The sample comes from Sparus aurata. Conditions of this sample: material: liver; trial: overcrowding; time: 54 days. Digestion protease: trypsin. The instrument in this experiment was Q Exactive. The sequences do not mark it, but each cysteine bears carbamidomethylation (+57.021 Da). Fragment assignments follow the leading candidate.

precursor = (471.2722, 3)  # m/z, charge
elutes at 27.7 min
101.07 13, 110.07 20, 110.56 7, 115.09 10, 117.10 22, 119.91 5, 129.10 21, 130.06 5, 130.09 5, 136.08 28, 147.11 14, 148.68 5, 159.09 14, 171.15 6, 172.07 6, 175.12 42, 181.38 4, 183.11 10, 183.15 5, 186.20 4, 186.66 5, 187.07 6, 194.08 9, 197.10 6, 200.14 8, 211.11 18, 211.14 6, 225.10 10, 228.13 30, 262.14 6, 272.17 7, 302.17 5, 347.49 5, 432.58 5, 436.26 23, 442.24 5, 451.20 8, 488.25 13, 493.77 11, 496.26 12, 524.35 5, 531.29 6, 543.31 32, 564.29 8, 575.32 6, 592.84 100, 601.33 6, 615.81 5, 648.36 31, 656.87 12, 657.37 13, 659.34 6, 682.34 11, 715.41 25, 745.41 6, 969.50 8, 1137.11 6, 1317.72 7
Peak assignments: {"175.12": "y_1 +R", "715.41": "y_6", "436.26": "y_7++ +R", "493.77": "y_8++ +D", "543.31": "y_9++ +V", "592.84": "y_10++ +V", "656.87": "y_11++ +Q", "228.13": "b_2 +VQ", "601.33": "y_5-NH3", "969.50": "y_8-NH3", "648.36": "y_11-NH3++", "211.11": "b_2-NH3", "200.14": "a_2", "101.07": "Imm-Q", "657.37": "y_11++ M+1"}
Best candidate: VQVVDRPTTIQR
Reliability: 0.99
Mods: none
Molecular formula: C60H106N20O19
Calculated monoisotopic mass: 1410.7943 Da
Share of listed intensity explained: 51%
Bond coverage: 7 of 11
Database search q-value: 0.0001
From protein: Fatty acid synthase (FASN, A0A671VFH0)
Location: 374-385
Observed mass: 1410.795 Da
Order not shown by the fragments: P7-Q11